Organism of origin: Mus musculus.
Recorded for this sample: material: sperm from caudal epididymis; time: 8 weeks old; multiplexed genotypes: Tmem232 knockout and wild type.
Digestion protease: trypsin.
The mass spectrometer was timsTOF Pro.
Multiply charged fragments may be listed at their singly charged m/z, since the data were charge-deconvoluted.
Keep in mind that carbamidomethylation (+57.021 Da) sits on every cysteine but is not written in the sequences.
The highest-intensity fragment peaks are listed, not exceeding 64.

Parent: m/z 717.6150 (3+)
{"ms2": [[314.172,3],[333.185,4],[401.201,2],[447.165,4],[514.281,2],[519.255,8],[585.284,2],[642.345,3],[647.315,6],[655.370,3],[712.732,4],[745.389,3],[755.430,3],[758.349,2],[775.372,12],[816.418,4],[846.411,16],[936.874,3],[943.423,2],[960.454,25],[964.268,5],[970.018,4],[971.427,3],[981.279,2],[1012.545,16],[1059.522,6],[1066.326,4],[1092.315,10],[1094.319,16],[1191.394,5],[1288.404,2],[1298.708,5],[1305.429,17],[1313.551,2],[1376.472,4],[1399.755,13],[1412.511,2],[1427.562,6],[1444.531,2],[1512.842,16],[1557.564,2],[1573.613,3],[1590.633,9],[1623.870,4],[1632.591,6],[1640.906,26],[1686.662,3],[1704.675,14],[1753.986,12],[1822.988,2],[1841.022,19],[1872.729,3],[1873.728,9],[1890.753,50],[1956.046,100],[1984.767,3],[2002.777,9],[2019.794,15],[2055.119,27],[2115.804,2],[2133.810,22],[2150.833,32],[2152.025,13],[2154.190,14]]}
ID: M[Oxidation]EWNYDAQVNAQQWADK, carrying a calcium ion in place of two protons (+37.947 Da) at an undetermined site, 30%; else MEW[Oxidation]NYDAQVNAQQWADK plus a calcium ion in place of two protons (+37.947 Da), site not determined, 10%
Observed mass: 2149.823 Da
Interpreted peaks (best match):
- y4, 519.26
- y10-18^2, 585.28
- y5, 647.32
- y6-17, 758.35
- y6, 775.37
- y7, 846.41
- y8-17, 943.42
- y8, 960.45
- b7, 964.27
- y9, 1059.52
- b9, 1191.39
- b10-17, 1288.40
- b10, 1305.43
- b11, 1376.47
- b13, 1632.59
- b15-17, 1872.73